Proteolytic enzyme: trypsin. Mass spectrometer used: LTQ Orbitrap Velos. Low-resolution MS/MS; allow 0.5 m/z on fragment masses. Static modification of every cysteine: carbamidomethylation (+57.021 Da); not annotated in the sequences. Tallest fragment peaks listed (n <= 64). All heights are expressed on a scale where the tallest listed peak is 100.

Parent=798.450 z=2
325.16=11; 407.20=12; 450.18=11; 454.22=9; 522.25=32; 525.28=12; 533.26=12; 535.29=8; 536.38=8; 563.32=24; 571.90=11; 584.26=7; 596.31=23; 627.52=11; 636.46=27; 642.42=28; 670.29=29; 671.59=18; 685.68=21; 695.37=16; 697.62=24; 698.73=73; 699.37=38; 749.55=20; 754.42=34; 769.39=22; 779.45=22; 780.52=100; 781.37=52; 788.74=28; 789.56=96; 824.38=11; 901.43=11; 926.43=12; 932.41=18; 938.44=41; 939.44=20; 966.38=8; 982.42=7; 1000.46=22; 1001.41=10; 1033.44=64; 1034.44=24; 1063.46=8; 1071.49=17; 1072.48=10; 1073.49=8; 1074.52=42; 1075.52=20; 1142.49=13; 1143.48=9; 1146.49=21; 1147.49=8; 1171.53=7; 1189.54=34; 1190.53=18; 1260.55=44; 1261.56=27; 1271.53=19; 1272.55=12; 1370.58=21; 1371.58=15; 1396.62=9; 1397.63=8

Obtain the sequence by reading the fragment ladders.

From precursor m/z 798.450 and charge 2+, the neutral mass comes to 1594.885 Da.

Take water plus a proton (19.018) as the start and read the y series from the C-terminus:
y? 325.16: +306.14 = a stretch of undetermined residues
y? 454.22: +129.06 = E
y? 525.28: +71.06 = A
y? 596.31: +71.03 = A
y? 695.37: +99.06 = V
y? 824.38: +129.01 = E
y? 938.44: +114.06 = N
y? 1074.52: +136.08 = a stretch of undetermined residues
y? 1189.54: +115.02 = D
y? 1260.55: +71.01 = A
y? 1396.62: +136.07 = a stretch of undetermined residues
From the end of the y ladder to the whole peptide (MH+): 199.27 = a gap consistent with A + K/Q

b series (read from the N-terminus; start 1.007, a proton):
b? 407.20: +406.19 = a stretch of undetermined residues
b? 522.25: +115.05 = D
b? 901.43: +379.18 = a stretch of undetermined residues
b? 1000.46: +99.03 = V
b? 1071.49: +71.03 = A
b? 1142.49: +71.00 = A
b? 1271.53: +129.04 = E
b? 1370.58: +99.05 = V
The gap from the last b ion to the whole peptide (MH+, less water) is 207.30, which corresponds to a stretch of undetermined residues

Combined: [199.27 Da][136.07 Da]AD[136.08 Da]NEVAAEV[207.30 Da]. These steps give only the mass of each gap.

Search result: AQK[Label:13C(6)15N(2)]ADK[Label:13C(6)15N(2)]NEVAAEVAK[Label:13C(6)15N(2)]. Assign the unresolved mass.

AQ accounts for the 199.27 gap (calc. 199.096).
K[Label:13C(6)15N(2)] accounts for the 136.07 gap (calc. 136.109).
K[Label:13C(6)15N(2)] accounts for the 136.08 gap (calc. 136.109).
AK[Label:13C(6)15N(2)] accounts for the 207.30 gap (calc. 207.146).
Peptide mass: 1594.874 Da (calculated).

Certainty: 0.90
Ions assigned: 325.16 y3, 407.20 b4, 454.22 y4, 522.25 b5, 525.28 y5, 571.90 b11++, 596.31 y6, 636.46 b12++, 695.37 y7, 698.73 y13++, 789.56 precursor-H2O++, 824.38 y8, 901.43 b8, 938.44 y9, 939.44 y9 isotope, 982.42 b9-H2O, 1000.46 b9, 1001.41 b9 isotope, 1071.49 b10, 1072.48 b10 isotope, 1074.52 y10, 1075.52 y10 isotope, 1142.49 b11, 1143.48 b11 isotope, 1171.53 y11-H2O, 1189.54 y11, 1190.53 y11 isotope, 1260.55 y12, 1261.56 y12 isotope, 1271.53 b12, 1272.55 b12 isotope, 1370.58 b13, 1371.58 b13 isotope, 1396.62 y13, 1397.63 y13 isotope